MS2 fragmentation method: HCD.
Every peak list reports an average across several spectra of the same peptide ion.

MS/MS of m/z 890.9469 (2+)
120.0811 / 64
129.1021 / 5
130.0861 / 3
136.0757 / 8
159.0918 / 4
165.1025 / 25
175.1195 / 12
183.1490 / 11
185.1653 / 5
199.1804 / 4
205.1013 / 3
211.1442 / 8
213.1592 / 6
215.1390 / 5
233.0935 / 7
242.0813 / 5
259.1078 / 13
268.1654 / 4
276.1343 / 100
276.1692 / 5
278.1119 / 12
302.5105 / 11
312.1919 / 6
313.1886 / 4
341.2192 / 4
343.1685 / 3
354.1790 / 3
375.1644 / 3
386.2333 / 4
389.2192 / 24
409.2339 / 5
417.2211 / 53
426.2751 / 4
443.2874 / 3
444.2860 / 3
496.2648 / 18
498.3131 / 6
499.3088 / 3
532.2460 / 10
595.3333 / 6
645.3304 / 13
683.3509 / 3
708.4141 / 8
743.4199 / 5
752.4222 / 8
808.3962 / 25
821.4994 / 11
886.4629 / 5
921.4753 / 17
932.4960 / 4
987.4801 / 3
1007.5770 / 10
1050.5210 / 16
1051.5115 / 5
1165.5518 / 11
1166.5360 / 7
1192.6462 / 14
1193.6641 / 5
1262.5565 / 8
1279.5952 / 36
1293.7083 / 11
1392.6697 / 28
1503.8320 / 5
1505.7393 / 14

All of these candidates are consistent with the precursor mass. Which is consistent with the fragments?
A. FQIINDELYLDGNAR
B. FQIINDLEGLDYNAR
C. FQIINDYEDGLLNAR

The peptide is FQIINDELYLDGNAR (A). Matches (b and y ions) = 13 for A, 9 for B and 8 for C.

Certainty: 99%
Peaks accounted for:
120.0811 → imm. F
136.0757 → imm. Y
175.1195 → y1
259.1078 → b2-NH3
276.1343 → b2
341.2192 → internal IIN
343.1685 → y3-NH3
389.2192 → b3
417.2211 → y4
532.2460 → y5
645.3304 → y6
808.3962 → y7
921.4753 → y8
1050.5210 → y9
1051.5115 → y9 isotope
1165.5518 → y10
1166.5360 → y10 isotope
1262.5565 → y11-NH3
1279.5952 → y11
1392.6697 → y12
1505.7393 → y13